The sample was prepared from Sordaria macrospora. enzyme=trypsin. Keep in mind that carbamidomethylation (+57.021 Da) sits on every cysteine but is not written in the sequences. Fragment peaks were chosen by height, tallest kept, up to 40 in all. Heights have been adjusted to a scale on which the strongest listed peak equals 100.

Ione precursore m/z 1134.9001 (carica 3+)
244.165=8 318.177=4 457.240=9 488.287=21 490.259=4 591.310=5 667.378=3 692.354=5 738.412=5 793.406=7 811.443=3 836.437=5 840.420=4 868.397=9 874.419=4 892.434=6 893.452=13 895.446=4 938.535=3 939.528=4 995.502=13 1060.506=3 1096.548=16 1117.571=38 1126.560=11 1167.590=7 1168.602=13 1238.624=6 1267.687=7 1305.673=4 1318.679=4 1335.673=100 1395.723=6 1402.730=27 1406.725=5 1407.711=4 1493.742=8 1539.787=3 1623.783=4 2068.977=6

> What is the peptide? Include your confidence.
* GKGDVPIATVTEVQGQAEESAPAATTTTTTTAGGGK | 0.99

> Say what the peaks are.
1335.673 is y15; 1096.548 is y12; 995.502 is y11; 457.240 is b5; 1493.742 is y17; 793.406 is y9; 1167.590 is y13; 1267.687 is b13; 1238.624 is y14; 1406.725 is y16; 692.354 is y8; 591.310 is y7; 738.412 is b8; 318.177 is y4; 490.259 is y6; 938.535 is b10; 667.378 is b7

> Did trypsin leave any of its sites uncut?
1 left uncut: after K2.

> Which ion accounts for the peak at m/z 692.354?
Ion y8 is the peak at m/z 692.354: the last 8 residues (TTTAGGGK), charge 1+.

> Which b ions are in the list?
b5, b7, b8, b10 and b13.